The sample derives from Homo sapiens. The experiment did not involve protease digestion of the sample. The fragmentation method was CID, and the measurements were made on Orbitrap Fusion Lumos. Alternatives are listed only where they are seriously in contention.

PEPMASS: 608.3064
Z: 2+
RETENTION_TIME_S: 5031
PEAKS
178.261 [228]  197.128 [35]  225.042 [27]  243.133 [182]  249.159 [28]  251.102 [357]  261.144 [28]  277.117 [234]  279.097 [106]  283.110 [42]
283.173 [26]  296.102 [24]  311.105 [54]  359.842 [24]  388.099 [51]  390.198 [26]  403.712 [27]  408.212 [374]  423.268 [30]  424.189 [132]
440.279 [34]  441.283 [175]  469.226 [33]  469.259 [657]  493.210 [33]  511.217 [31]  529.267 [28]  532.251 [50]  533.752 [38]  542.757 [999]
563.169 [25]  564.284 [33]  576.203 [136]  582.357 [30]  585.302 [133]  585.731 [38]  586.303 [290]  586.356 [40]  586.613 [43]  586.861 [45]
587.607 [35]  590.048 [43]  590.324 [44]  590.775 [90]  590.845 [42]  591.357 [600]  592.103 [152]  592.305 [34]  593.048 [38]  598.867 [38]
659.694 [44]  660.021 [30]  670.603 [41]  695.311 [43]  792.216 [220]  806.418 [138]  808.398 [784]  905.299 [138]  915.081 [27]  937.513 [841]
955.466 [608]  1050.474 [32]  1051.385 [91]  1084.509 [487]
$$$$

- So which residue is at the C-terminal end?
  That is leucine or isoleucine (L/I).

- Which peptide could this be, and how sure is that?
  DYPRYLFEI
Estimated probability: 0.99
Also possible: -

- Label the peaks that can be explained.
  - y2-H2O, 243.133
- a2, 251.102
- y2, 261.144
- int FE, 277.117
- b2, 279.097
- y3-H2O, 390.198
- y3, 408.212
- b7-H2O++, 469.226
- y7++, 469.259
- b4, 532.251
- b8-H2O++, 533.752
- b8++, 542.757
- b5, 695.311
- int PRYLFE, 806.418
- b6, 808.398
- y7, 937.513
- b7, 955.466
- b8, 1084.509

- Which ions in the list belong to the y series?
  y2, y3 and y7.

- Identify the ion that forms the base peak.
  The identity of the m/z 542.757 peak is b8++: the first 8 residues (DYPRYLFE), charge 2+.

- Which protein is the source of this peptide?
  Bridge-like lipid transfer protein family member 2 (BLTP2, Q14667), residues 1028 to 1036.